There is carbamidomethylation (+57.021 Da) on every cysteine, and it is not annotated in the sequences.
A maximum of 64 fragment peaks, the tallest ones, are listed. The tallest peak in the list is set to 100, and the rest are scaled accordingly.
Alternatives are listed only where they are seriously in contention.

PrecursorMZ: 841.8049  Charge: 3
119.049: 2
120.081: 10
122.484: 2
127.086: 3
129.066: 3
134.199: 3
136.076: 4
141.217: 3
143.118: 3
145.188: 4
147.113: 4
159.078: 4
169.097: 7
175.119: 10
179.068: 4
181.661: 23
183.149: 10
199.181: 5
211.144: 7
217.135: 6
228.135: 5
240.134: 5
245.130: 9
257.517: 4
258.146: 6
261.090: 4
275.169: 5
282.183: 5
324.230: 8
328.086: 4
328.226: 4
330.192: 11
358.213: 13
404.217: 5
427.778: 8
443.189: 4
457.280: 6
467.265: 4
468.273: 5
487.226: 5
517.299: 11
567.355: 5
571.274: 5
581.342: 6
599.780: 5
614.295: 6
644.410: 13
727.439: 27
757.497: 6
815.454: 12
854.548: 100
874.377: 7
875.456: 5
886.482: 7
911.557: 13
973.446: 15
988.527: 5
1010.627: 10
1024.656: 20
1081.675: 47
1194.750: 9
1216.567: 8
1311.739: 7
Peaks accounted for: 175.119 is y1, 644.410 is y6, 757.497 is y7, 854.548 is y8, 427.778 is y8^2+, 1024.656 is y10, 1081.675 is y11, 1194.750 is y12, 261.090 is b2, 874.377 is b9, 973.446 is b10, 1216.567 is b13, 159.078 is int SA, 183.149 is int LP-CO, 211.144 is int LP, 228.135 is int LGG, 240.134 is int SGL-H2O, 258.146 is int SGL, 324.230 is int LPI
Shortlist: {"EMVGQGSANVVSGLLGGLPITGVIVR": "90%"}
Calculated mass: 2522.3890 Da | Precursor mass error: +1.5 ppm | Matched intensity: 50% | Cleavages seen: 11 of 25 | Protein: carbonic anhydrase (Rv3273, P96878) | Position in protein: 300-325 | Protein's organism: Mycobacterium tuberculosis | Residues whose order the peaks leave open: E1-M2, V3-N9, V11-G13, G17-L18, T21-V25

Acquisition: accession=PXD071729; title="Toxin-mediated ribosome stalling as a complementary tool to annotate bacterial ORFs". In terms of species, the sample is from Mycobacterium tuberculosis H37Rv. Peptides were generated by digestion with trypsin. Data acquired on Orbitrap Eclipse.